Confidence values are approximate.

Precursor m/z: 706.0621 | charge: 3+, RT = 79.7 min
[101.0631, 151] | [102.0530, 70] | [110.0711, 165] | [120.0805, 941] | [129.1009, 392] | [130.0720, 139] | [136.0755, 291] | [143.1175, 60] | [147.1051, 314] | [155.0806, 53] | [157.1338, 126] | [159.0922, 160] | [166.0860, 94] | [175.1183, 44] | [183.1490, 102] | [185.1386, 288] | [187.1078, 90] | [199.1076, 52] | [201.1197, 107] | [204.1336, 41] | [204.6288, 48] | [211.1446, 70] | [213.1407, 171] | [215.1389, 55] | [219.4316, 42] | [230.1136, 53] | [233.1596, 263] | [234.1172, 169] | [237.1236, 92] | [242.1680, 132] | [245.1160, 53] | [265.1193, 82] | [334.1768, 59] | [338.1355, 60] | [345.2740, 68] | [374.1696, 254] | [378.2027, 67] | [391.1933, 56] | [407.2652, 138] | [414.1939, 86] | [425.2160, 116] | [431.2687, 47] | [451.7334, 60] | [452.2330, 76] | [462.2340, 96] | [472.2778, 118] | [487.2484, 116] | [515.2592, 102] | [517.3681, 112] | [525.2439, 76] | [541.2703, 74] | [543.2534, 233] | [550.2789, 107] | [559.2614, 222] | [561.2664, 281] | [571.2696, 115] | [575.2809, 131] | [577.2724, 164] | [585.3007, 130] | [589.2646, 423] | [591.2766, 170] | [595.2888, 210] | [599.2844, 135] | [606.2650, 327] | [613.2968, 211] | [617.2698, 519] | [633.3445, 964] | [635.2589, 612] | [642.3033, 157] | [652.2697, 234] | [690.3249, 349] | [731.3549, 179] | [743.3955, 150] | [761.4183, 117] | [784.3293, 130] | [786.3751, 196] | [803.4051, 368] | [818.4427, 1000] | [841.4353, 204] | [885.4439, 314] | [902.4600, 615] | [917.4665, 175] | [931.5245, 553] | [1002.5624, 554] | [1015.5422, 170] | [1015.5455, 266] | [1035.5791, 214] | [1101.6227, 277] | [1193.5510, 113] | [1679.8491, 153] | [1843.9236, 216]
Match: FLENADIVIVAIGQPEFIK - secure, 99%
Molecular formula: C100H158N22O28; Precursor error: +1.4 ppm; Backbone bonds with an ion: 8 of 18
Fragment assignments:
407.2652,y3
204.1336,y3²⁺
761.4183,y6
818.4427,y7
931.5245,y8
1002.5624,y9
1101.6227,y10
575.2809,b5
902.4600,b8
1015.5455,b9
129.1009,y1-H2O
786.3751,b7-NH3
885.4439,b8-NH3
374.1696,int. PEF
120.0805,imm F

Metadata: Peptides were produced with trypsin as the protease.